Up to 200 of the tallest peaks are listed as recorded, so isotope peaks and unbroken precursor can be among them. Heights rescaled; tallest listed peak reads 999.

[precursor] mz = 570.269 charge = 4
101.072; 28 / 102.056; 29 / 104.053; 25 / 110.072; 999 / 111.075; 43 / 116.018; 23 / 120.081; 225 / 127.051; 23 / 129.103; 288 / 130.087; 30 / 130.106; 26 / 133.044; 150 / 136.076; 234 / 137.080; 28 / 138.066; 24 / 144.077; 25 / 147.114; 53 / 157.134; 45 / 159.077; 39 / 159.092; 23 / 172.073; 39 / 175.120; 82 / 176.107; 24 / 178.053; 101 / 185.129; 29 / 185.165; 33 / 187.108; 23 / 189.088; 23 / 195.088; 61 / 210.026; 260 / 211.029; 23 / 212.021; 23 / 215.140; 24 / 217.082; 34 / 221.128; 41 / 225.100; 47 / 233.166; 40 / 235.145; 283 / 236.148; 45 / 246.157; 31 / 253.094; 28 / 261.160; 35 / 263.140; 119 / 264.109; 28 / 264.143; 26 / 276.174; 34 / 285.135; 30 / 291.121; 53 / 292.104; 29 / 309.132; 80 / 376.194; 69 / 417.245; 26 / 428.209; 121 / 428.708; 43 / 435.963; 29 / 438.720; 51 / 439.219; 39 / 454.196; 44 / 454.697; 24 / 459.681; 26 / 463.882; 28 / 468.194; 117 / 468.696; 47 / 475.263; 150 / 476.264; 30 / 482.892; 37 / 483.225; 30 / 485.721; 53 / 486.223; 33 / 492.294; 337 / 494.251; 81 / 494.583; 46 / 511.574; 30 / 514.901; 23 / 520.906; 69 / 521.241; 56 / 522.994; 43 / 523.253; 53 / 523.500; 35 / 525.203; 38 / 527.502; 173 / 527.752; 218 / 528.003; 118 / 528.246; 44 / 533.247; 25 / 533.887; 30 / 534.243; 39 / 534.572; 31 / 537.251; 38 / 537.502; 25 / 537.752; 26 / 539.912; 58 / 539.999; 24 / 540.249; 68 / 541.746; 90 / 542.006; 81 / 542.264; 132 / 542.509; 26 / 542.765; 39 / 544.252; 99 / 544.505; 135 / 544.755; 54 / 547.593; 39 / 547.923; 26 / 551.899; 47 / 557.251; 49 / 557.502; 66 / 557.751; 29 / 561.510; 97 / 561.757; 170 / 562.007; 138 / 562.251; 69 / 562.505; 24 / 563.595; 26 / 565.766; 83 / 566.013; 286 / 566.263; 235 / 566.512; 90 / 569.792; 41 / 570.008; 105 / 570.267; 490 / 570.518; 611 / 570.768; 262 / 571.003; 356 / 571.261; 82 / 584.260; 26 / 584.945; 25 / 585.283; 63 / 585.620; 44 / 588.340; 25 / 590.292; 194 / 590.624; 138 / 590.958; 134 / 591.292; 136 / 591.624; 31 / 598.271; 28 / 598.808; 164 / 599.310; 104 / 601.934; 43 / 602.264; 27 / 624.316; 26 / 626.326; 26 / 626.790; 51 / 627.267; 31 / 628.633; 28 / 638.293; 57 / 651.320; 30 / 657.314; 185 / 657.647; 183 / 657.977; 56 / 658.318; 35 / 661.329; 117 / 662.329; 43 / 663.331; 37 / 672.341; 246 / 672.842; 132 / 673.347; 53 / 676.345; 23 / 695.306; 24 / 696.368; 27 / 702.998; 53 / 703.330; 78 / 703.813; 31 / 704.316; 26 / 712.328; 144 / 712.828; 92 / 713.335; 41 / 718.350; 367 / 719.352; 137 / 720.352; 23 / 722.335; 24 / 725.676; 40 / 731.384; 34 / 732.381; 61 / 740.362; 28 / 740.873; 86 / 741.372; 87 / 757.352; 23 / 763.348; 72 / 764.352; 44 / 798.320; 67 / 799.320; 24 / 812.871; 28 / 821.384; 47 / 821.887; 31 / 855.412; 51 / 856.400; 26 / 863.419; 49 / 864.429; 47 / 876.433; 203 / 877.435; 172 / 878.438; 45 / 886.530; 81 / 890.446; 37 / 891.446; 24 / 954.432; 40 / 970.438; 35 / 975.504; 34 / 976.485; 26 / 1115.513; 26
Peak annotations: 175.120 y1 +R | 376.194 y3 +NS | 475.263 y4 +V | 590.292 y5 +D | 661.329 y6 +A | 718.350 y7 +G | 855.412 y8 +H | 428.209 y8²⁺ | 970.438 y9 +D | 485.721 y9²⁺ | 542.264 y10²⁺ +L | 598.808 y11²⁺ +L | 672.341 y12²⁺ +F | 740.873 y13²⁺ +H | 494.251 y13³⁺ | 547.593 y14³⁺ +C(+57.02) | 585.283 y15³⁺ +I | 657.314 y17³⁺ +SE | 702.998 y18³⁺ +H | 527.502 y18⁴⁺ | 172.073 b2 +NG | 309.132 b3 +H | 525.203 b5 +SE | 638.293 b6 +I | 798.320 b7 +C(+57.02) | 468.194 b8²⁺ +H | 598.271 b10²⁺ +FL | 712.328 b12²⁺ +LD | 520.906 b13³⁺ +H | 539.912 b14³⁺ +G | 563.595 b15³⁺ +A | 601.934 b16³⁺ +D | 291.121 b3-H2O | 292.104 b3-NH3 | 459.681 b8-NH3²⁺ | 703.330 b12-H2O²⁺ | 703.813 b12-NH3²⁺ | 144.077 a2 | 565.766 parent-H2O⁴⁺ | 566.013 parent-NH3⁴⁺ | 570.267 parent⁴⁺ | 189.088 SE-CO internal | 195.088 GH internal | 217.082 SE internal | 225.100 HS internal | 233.166 FL-CO internal | 253.094 DH internal | 261.160 FL internal | 285.135 HF internal | 102.056 Imm-E | 110.072 Imm-H | 120.081 Imm-F | 133.044 Imm-C(cam) | 111.075 Imm-H M+1 | 428.708 y8²⁺ M+1 | 468.696 b8²⁺ M+1 | 476.264 y4 M+1 | 486.223 y9²⁺ M+1 | 494.583 y13³⁺ M+1 | 521.241 b13³⁺ M+1 | 527.752 y18⁴⁺ M+1 | 528.003 y18⁴⁺ M+2 | 540.249 b14³⁺ M+1 | 542.765 y10²⁺ M+1 | 547.923 y14³⁺ M+1 | 566.263 parent-NH3⁴⁺ M+1 | 566.512 parent-NH3⁴⁺ M+2 | 570.518 parent⁴⁺ M+1 | 570.768 parent⁴⁺ M+2 | 585.620 y15³⁺ M+1 | 591.292 y5 M+1 | 599.310 y11²⁺ M+1 | 602.264 b16³⁺ M+1 | 657.647 y17³⁺ M+1 | 657.977 y17³⁺ M+2 | 658.318 y17³⁺ M+3 | 662.329 y6 M+1 | 663.331 y6 M+2 | 672.842 y12²⁺ M+1 | 673.347 y12²⁺ M+2 | 704.316 b12-NH3²⁺ M+1 | 712.828 b12²⁺ M+1 | 713.335 b12²⁺ M+2 | 719.352 y7 M+1 | 720.352 y7 M+2 | 741.372 y13²⁺ M+1 | 799.320 b7 M+1
Sequence: NGHSEIC(+57.02)HFLLDHGADVNSR
Assignment confidence: firm
Mods: carbamidomethylation on C7
Elemental formula: C95H144N32O32S
Bonds covered: 16 of 19
Taxon: Homo sapiens
Residues whose order the peaks leave open: N1-G2, S4-E5, N18-S19

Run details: The sample comes from Homo sapiens. Sample details: strain: HUVEC; material: endothelial cell lysate immunoprecipitate; treatment: untreated; time: 0 min; extract: control IP (mouse IgG); method: nanoLC-MS/MS Q Exactive, label-free DDA. Ion dissociation was performed by HCD.